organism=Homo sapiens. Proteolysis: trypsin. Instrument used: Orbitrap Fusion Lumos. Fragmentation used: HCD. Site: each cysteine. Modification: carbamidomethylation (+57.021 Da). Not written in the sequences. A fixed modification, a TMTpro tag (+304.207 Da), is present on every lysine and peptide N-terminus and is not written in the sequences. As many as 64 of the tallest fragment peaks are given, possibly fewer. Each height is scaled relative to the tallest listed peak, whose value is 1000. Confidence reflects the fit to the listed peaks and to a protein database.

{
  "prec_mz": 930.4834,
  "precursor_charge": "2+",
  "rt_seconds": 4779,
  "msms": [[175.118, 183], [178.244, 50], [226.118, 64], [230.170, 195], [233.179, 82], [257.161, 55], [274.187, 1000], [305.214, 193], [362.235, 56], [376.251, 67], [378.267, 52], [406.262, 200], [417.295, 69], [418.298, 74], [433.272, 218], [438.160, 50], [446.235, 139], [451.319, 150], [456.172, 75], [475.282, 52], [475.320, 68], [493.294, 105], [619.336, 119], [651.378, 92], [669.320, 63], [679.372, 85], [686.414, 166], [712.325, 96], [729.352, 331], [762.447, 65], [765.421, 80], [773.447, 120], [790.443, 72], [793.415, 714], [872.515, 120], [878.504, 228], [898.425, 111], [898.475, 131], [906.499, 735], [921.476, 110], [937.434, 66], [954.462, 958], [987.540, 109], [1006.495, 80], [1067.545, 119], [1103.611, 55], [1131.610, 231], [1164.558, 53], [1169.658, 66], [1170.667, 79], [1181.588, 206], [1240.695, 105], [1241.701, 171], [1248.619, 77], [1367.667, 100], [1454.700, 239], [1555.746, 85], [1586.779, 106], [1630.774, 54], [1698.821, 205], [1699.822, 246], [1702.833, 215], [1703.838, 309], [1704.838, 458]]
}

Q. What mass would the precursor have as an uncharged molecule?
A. It comes to 1858.952 Da, via (m/z − 1.00728) × 2.

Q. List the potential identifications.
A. TSWNIPQPGEGDVR
Chance of being right: 0.99

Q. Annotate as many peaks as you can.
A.
  175.12 y1
  226.12 internal-PQ
  257.16 y2-17
  274.19 y2
  305.21 cleaved tag
  378.27 a1
  406.26 b1
  446.24 y4
  456.17 internal-PGEGD
  475.28 b2-18
  493.29 b2
  651.38 a3
  679.37 b3
  712.33 y7-17
  729.35 y7
  765.42 a4
  793.42 b4
  878.50 a5
  906.50 b5
  921.48 precursor-18(2+)
  937.43 y9-17
  954.46 y9
  1067.55 y10
  1103.61 a7
  1131.61 b7
  1164.56 y11-17
  1181.59 y11
  1367.67 y12
  1454.70 y13
  1586.78 b12

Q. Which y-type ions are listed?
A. y1, y2, y4, y7, y9, y10, y11, y12 and y13.